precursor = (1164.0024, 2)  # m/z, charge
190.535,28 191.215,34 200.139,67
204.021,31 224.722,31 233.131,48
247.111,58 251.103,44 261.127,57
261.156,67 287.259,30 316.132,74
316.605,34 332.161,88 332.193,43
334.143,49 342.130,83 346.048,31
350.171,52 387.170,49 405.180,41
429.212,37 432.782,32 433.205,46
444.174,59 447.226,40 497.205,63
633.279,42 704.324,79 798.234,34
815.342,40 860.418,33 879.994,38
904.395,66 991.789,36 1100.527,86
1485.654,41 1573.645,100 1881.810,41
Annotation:
251.103 b2+
261.156 y2+
316.132 int SVM(ox)-H2O
332.161 b3-H2O+
332.193 y3+
334.143 int SVM(ox)
342.130 int PED
350.171 b3+
405.180 int M(ox)LGS
429.212 y4-H2O+
433.205 b4-CH4SO+
444.174 int EDQA
447.226 y4+
497.205 b4+
633.279 y6+
704.324 y7+
815.342 y8-H2O+
904.395 y9+
1573.645 y15+
Best hit: YSVM(ox)LGSPEDQAEAEADADAKN
Confidence in the match: 0.90
Modified residues: oxidation on M4; Formula: C95H147N25O41S; Monoisotopic mass: 2325.9907 Da; Neutral mass: 2325.990 Da; Order taken from the database: Y1-S2, L5-S7, P8-E13, A14-E15, D17-A18, K21-N22

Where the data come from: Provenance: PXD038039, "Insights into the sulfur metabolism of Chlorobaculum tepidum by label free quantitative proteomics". Sampled organism(s): Chlorobaculum tepidum TLS. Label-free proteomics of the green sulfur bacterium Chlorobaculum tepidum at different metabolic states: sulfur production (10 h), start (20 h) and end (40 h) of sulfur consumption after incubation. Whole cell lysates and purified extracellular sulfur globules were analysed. Sample details: material: whole cell lysate; time: 20 hours post incubation. Proteins were digested with trypsin. The fragments were produced by HCD.